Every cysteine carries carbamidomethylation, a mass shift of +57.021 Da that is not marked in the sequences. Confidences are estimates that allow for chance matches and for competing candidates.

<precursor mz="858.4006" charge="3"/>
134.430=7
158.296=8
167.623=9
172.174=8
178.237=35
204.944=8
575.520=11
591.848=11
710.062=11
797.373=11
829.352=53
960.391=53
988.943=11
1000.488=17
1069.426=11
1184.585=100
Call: HTM(ox)EISNMINTTPSPEEQELQK (tentative)
Observed mass: 2572.180 Da
Labelled peaks: 829.352 b7, 960.391 b8, 1000.488 y8, 1184.585 y10

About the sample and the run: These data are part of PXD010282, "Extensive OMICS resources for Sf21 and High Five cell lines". Species listed for the study: Spodoptera frugiperda and Trichoplusia ni. Sample details: strain: High Five; material: cells; extract: tryptic peptides, high pH reversed-phase prefractionated; method: MaxQuant Andromeda peak list, HCD FTMS. Protease: trypsin. The peak lists were processed by MaxQuant, which moves fragments of known charge to their 1+ m/z.